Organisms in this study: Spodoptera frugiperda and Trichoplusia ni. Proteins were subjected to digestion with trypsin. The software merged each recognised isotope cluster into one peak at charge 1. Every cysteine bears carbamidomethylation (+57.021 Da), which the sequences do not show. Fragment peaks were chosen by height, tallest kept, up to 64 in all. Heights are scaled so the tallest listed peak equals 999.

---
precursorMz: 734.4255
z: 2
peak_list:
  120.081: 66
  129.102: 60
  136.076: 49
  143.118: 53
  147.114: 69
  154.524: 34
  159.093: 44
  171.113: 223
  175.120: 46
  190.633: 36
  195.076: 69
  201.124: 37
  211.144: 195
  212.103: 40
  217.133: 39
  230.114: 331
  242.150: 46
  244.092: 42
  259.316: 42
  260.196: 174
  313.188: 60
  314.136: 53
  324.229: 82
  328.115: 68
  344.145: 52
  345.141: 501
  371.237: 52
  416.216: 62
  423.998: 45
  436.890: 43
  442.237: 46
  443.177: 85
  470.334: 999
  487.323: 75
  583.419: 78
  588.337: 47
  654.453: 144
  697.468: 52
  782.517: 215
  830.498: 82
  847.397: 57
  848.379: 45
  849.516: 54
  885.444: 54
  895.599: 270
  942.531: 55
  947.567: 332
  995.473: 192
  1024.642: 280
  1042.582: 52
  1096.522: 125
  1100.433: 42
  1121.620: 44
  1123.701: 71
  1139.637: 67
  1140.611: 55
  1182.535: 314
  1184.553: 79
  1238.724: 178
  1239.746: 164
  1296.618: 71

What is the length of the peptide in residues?
Peptide length = 13 residues.

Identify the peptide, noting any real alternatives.
TQDVELQALPLLK - 0.99

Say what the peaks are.
129.102	y_1-H2O
147.114	y_1
211.144	internal LP
212.103	b_2-H2O
230.114	b_2
242.150	internal LQ
244.092	internal QD
260.196	y_2
313.188	internal LQA
324.229	internal LPL
328.115	b_3-NH3
344.145	internal DVE
345.141	b_3
470.334	y_4
583.419	y_5
654.453	y_6
782.517	y_7
885.444	b_8
895.599	y_8
1024.642	y_9
1123.701	y_10
1238.724	y_11